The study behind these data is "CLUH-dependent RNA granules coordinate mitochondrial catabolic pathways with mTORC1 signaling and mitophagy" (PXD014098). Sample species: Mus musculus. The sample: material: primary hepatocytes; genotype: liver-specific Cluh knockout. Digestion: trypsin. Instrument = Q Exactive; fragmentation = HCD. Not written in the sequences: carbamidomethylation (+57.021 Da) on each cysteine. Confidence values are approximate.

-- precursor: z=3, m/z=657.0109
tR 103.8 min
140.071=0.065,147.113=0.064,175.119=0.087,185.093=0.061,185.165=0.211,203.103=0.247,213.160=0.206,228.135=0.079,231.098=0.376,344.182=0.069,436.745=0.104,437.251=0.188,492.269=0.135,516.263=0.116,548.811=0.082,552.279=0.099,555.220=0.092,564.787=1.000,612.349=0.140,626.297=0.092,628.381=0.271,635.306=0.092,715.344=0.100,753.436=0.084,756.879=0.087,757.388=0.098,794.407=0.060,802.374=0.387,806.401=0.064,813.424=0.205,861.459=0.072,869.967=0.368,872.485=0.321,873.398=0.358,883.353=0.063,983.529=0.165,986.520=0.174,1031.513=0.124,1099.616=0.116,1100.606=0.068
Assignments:
175.119	y1
437.251	y3
552.279	y4
715.344	y5
802.374	y6
756.879	y12++
813.424	y13++
869.967	y14++
231.098	b2
344.182	b3
983.529	b8
492.269	b8++
548.811	b9++
861.459	y14-NH3++
203.103	a2
228.135	internal-NL
Putative peptide: TEIIRQQNLASYDYVR (confidence 99%)
Modified residues: none; Theoretical neutral mass: 1968.0065 Da; Mass error: +2.2 ppm; Explained intensity: 40%; Cleavages seen: 10 of 15; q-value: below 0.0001; Protein: Plectin (Plec, Q9QXS1); Residues: 3773-3788; Measured neutral mass: 1968.011 Da; Residues whose order the peaks leave open: T1-E2, R5-N8, Y14-V15